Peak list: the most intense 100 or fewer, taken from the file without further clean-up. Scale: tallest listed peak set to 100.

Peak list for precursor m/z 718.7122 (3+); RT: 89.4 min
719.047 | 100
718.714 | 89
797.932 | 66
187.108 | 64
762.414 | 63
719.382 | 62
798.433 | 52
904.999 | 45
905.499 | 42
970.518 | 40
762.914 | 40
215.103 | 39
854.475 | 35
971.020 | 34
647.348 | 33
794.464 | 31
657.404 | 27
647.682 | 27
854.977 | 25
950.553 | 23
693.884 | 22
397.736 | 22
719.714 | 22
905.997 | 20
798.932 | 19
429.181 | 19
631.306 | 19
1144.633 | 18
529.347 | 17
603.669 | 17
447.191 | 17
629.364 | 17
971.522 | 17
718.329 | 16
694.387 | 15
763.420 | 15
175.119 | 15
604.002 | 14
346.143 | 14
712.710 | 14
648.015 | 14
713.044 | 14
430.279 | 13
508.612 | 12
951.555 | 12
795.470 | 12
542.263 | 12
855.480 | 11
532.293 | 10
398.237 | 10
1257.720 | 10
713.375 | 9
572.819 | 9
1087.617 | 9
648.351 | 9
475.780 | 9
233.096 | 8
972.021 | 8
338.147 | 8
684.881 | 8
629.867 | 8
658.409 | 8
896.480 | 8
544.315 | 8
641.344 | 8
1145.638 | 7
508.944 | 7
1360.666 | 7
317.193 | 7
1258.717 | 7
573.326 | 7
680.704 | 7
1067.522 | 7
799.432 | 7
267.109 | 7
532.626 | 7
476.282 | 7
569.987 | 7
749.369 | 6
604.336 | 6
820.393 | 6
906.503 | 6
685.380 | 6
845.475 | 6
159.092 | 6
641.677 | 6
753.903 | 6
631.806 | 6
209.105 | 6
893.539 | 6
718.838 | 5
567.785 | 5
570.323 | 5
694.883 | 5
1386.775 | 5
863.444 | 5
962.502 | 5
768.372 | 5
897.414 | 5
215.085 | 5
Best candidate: DVMTLAHELGHGVHQVLAAR
Assignment confidence: almost certain, 99%
Modified residues: none; Formula: C93H152N30O27S; Calculated mass: 2153.1164 Da; Precursor mass error: -0.8 ppm; Cleavages seen: 17 of 19; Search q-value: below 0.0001; Precursor neutral mass: 2153.115 Da
Assigned peaks:
175.119  y1
187.108  a2
209.105  int AH
215.085  int MT-H2O
215.103  b2
233.096  int MT
267.109  int HE
317.193  y3
338.147  int AHE
346.143  b3
397.736  y7 2+
398.237  y7 2+ isotope
429.181  b4-H2O
430.279  y4
447.191  b4
475.780  y9 2+
476.282  y9 2+ isotope
529.347  y5
542.263  b5-H2O
544.315  y10 2+
572.819  y11 2+
603.669  y17 3+
604.002  y17 3+ isotope
604.336  y17 3+ 2nd isotope
629.364  y12 2+
629.867  y12 2+ isotope
647.348  y18 3+
647.682  y18 3+ isotope
648.015  y18 3+ 2nd isotope
648.351  y18 3+ 3rd isotope
657.404  y6
658.409  y6 isotope
684.881  y13-H2O 2+
685.380  y13-H2O 2+ isotope
693.884  y13 2+
694.387  y13 2+ isotope
694.883  y13 2+ 2nd isotope
712.710  prec-H2O 3+
713.044  prec-H2O 3+ isotope
713.375  prec-H2O 3+ 2nd isotope
718.714  prec 3+
719.047  prec 3+ isotope
719.382  prec 3+ 2nd isotope
719.714  prec 3+ 3rd isotope
749.369  b14 2+
753.903  y14-NH3 2+
762.414  y14 2+
762.914  y14 2+ isotope
763.420  y14 2+ 2nd isotope
768.372  b7
794.464  y7
795.470  y7 isotope
797.932  y15 2+
798.433  y15 2+ isotope
798.932  y15 2+ 2nd isotope
799.432  y15 2+ 3rd isotope
845.475  y16-H2O 2+
854.475  y16 2+
854.977  y16 2+ isotope
855.480  y16 2+ 2nd isotope
893.539  y8
896.480  y17-NH3 2+
897.414  b8
904.999  y17 2+
905.499  y17 2+ isotope
905.997  y17 2+ 2nd isotope
906.503  y17 2+ 3rd isotope
950.553  y9
951.555  y9 isotope
970.518  y18 2+
971.020  y18 2+ isotope
971.522  y18 2+ 2nd isotope
972.021  y18 2+ 3rd isotope
1067.522  b10
1087.617  y10
1144.633  y11
1145.638  y11 isotope
1257.720  y12
1258.717  y12 isotope
1360.666  b13

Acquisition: organism=Methylocystis hydrogenophila. The sample: strain: SC2; material: cells. Enzyme: trypsin. Run on Q Exactive.